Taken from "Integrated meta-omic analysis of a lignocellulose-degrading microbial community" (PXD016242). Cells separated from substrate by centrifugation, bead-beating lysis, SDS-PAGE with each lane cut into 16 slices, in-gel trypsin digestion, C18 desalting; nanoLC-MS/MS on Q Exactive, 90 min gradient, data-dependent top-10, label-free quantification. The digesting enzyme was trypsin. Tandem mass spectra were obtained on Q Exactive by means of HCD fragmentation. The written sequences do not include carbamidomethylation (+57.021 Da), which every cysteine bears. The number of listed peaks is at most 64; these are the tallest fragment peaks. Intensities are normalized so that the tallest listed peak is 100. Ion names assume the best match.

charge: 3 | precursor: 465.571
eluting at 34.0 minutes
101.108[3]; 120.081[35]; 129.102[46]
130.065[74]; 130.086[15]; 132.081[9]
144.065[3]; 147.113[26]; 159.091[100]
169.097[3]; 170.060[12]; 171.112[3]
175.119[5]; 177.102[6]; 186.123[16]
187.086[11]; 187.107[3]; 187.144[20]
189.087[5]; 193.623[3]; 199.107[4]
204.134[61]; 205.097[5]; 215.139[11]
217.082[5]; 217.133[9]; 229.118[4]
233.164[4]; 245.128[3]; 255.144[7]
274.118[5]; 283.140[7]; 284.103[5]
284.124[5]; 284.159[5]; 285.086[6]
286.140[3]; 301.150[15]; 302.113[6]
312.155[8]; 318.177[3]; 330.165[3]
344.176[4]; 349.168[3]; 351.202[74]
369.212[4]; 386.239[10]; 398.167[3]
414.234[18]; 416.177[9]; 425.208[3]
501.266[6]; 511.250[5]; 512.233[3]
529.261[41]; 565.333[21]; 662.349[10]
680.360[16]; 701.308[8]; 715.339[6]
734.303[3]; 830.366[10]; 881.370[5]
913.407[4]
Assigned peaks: 147.113: y1+, 204.134: y2+, 351.202: y3+, 565.333: y5+, 680.360: y6+, 186.123: b2+, 301.150: b3+, 414.234: b4+, 529.261: b5+, 715.339: b6+, 830.366: b7+, 129.102: y1-H2O+, 130.086: y1-NH3+, 187.107: y2-NH3+, 662.349: y6-H2O+, 425.208: y7-NH3++, 169.097: b2-NH3+, 283.140: b3-H2O+, 284.124: b3-NH3+, 199.107: b4-NH3++, 511.250: b5-H2O+, 512.233: b5-NH3+, 349.168: b6-H2O++, 913.407: b8-H2O+, 101.108: a1+, 386.239: a4+, 501.266: a5+, 177.102: internal FG-CO, 187.144: internal TI-CO, 189.087: internal DT-CO, 205.097: internal FG, 215.139: internal TI, 217.082: internal DT, 229.118: internal DI, 274.118: internal DW-CO, 286.140: internal GDI, 302.113: internal DW, 312.155: internal DTI-H2O, 330.165: internal DTI, 120.081: immonium F, 159.091: immonium W
Ranked matches: {"KGDIDWDTIFGK": "secure, 99%"}
Elemental formula: C64H95N15O20; Share of listed intensity explained: 77%; Bond coverage: 9 of 11; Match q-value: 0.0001; Protein match: PfkB domain protein (Cst_c08190, L7VMX6); Species: Thermoclostridium stercorarium